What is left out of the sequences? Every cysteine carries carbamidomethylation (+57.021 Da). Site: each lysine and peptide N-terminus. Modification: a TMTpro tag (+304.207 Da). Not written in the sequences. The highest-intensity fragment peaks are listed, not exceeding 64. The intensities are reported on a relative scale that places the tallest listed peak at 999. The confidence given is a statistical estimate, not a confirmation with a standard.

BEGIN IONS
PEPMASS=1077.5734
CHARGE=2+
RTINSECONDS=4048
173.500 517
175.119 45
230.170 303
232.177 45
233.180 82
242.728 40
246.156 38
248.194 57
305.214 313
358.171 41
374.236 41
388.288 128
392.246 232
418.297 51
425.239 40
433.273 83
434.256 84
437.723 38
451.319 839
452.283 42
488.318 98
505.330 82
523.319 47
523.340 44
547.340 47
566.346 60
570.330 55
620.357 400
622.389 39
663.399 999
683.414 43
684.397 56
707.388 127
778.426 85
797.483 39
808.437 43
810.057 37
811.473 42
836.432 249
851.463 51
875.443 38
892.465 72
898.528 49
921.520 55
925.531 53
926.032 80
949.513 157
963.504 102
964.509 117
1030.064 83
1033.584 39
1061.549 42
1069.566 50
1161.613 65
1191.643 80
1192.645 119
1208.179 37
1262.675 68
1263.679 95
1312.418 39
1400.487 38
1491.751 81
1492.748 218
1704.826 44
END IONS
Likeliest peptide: SLDSELEIANDPDK, high
Mods: only the fixed ones; Molecular formula: C80[13C]14H154N18[15N]4O34; Calculated mass: 2153.1349 Da; Error: -1.2 ppm; Observed mass: 2153.132 Da; Order taken from the database: E7-I8
Assignments: y3 663.399; y1 451.319; b3 620.357; tag ion 305.214; b5 836.432; b1 392.246; b6 949.513; b4 707.388; y6 M+1 964.509; y6 963.504; b9 M+1 1263.679; y4 778.426; b2 505.330; b11 1491.751; b8 1191.643; y5 892.465; b9 1262.675; y2 566.346; a6 921.520; a5 808.437; y5-NH3 875.443

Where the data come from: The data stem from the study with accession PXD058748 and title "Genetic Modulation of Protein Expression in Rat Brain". organism=Rattus norvegicus. Conditions of this sample: material: whole brain. The enzyme used for digestion was trypsin. Fragment spectra were generated by HCD and measured on Orbitrap Fusion.